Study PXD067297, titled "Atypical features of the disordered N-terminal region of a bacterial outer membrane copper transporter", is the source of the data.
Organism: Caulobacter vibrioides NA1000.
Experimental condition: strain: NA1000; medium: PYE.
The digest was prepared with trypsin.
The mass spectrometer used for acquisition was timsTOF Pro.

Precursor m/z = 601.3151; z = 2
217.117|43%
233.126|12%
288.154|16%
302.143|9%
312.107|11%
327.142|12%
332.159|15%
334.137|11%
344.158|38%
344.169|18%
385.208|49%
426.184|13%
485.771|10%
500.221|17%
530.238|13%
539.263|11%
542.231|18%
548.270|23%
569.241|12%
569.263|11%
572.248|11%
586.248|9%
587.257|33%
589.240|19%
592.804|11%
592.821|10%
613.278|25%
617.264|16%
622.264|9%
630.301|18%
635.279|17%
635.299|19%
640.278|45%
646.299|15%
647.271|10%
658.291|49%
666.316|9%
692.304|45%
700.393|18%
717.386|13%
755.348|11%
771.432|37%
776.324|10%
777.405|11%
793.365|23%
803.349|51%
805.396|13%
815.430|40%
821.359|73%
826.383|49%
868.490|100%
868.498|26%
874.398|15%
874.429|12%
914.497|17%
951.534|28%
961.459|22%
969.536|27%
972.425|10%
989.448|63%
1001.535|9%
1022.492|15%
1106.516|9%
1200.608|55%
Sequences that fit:
  TMTPPDIGLTR 0.90
Molecular formula: C51H88N14O17S | Calculated mass: 1200.6173 Da | Error: -1.3 ppm | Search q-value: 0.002 | Taxon: Caulobacter vibrioides | Measured neutral mass: 1200.616 Da | Stretches of unproven order: T1-M2, P5-R11
Peak identities: 868.490 (y8); 771.432 (y7); 951.534 (y9-H2O); 969.536 (y9); 334.137 (b3); 592.804 (precursor-NH3^2)